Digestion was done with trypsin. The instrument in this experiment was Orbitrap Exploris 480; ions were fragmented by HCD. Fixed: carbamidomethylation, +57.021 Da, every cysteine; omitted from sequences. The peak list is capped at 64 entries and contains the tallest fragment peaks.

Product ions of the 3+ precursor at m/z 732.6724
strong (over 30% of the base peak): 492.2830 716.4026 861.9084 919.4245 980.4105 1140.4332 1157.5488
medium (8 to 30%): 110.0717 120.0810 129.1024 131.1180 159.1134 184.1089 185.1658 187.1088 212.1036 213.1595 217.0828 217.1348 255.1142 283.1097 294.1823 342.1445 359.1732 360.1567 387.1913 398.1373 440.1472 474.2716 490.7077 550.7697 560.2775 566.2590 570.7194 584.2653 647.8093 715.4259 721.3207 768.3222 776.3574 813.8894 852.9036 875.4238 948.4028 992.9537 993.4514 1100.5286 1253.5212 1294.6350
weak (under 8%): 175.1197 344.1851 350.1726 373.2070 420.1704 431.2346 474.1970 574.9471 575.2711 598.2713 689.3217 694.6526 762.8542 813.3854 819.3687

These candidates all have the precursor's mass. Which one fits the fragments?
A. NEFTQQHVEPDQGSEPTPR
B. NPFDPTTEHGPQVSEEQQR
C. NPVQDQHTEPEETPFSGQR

B, namely NPFDPTTEHGPQVSEEQQR. Matched b and y ions per candidate: 2 for A, 19 for B and 5 for C.

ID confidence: very high, 99%
Ion assignments:
* 175.12 = y1
* 431.23 = y3
* 560.28 = y4
* 689.32 = y5
* 776.36 = y6
* 875.42 = y7
* 1100.53 = y9
* 550.77 = y9²⁺
* 1157.55 = y10
* 1294.64 = y11
* 647.81 = y11²⁺
* 762.85 = y13²⁺
* 813.39 = y14²⁺
* 861.91 = y15²⁺
* 919.42 = y16²⁺
* 992.95 = y17²⁺
* 694.65 = y18³⁺
* 212.10 = b2
* 359.17 = b3
* 474.20 = b4
* 852.90 = y15-H2O²⁺
* 342.14 = b3-NH3
* 184.11 = a2
* 360.16 = PFD internal
* 566.26 = PTTEH internal
* 110.07 = immonium H
* 120.08 = immonium F
* 813.89 = y14²⁺ iso1
* 993.45 = y17²⁺ iso1